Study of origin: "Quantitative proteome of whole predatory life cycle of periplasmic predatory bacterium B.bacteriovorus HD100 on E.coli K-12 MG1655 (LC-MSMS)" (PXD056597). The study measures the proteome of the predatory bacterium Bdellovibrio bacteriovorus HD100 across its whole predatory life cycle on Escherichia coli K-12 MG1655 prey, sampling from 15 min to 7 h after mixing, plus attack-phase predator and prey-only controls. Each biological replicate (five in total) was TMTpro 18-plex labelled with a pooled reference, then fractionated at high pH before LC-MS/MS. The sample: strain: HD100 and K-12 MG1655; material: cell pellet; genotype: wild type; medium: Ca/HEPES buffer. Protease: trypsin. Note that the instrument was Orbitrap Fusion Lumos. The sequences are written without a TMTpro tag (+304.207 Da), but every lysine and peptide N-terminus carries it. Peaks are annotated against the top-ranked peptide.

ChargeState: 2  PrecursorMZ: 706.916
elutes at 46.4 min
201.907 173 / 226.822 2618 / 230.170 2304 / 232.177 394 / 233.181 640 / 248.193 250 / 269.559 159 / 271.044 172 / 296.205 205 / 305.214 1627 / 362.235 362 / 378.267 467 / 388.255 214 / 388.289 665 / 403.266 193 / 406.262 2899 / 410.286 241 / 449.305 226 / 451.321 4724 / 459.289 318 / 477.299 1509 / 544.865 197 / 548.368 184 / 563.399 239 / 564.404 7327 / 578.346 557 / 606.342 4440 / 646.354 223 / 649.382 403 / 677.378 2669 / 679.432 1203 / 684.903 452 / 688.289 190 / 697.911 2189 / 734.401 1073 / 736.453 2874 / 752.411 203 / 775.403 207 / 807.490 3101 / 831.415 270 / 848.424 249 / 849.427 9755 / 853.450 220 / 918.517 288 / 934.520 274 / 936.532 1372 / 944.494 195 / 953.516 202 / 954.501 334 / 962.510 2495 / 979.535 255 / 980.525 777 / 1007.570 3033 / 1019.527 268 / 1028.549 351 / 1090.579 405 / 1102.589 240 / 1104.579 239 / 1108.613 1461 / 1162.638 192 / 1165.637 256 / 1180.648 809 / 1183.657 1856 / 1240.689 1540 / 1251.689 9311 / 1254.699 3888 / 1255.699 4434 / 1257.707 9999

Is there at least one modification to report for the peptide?
No, none to report.

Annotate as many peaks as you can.
305.21 cleaved tag, 378.27 a1, 406.26 b1, 449.31 a2, 451.32 y1, 459.29 b2-18, 477.30 b2, 564.40 y2, 578.35 a3, 606.34 b3, 649.38 a4, 677.38 b4, 679.43 y3, 697.91 prec-18^2, 734.40 b5, 736.45 y4, 807.49 y5, 831.42 b6-18, 849.43 b6, 918.52 y6-18, 934.52 a7, 936.53 y6, 944.49 b7-18, 962.51 b7, 1007.57 y7

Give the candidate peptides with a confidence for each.
TAEAGDLK
Certainty: 99%

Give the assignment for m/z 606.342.
The peak at m/z 606.342 belongs to b3, i.e. the first 3 residues (TAE), charge 1+.

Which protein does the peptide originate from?
Acyl-coenzyme A dehydrogenase (Bd2174, Q6ML47), residues 535 to 542.

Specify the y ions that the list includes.
y1, y2, y3, y4, y5, y6 and y7.

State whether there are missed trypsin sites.
None were missed.